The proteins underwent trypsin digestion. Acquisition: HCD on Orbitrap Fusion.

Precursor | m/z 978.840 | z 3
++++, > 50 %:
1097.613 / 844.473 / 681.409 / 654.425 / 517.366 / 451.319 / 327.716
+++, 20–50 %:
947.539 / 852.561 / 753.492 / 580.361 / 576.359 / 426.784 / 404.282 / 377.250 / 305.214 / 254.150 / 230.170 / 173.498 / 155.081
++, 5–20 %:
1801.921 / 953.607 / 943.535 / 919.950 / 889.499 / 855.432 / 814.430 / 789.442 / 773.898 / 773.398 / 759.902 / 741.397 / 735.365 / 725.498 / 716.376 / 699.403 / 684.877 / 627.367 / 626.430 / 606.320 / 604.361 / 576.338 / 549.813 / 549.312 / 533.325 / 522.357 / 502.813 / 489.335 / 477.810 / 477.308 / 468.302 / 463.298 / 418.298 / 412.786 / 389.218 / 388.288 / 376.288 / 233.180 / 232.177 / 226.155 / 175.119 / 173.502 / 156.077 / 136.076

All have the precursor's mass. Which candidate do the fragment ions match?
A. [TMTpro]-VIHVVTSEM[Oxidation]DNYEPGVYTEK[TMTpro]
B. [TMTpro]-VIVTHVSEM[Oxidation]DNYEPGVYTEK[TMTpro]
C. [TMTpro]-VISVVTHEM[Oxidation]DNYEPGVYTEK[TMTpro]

A, i.e. [TMTpro]-VIHVVTSEM[Oxidation]DNYEPGVYTEK[TMTpro]. b and y ion matches: 19 for A, 13 for B and 11 for C.

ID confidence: 99%
Fragment annotation: y1 at 451.319 | y7 at 1097.613 | b3++ at 327.716 | b3 at 654.425 | b2 at 517.366 | y3 at 681.409 | y4 at 844.473 | b4 at 753.492 | b1 at 404.282 | b5 at 852.561 | b4++ at 377.250 | intact tag at 305.214 | internal PG at 155.081 | internal PGV at 254.150 | y2 at 580.361 | b5++ at 426.784 | b11++ isotope at 773.898 | b6++ isotope at 477.810 | b10++ at 716.376 | b6++ at 477.308 | b6-H2O++ at 468.302 | b8-H2O++ at 576.338 | a1 at 376.288 | a4 at 725.498 | b11++ at 773.398 | immonium Y at 136.076 | y7++ isotope at 549.813 | a3 at 626.430 | y7++ at 549.312 | y5 at 943.535 | b6 at 953.607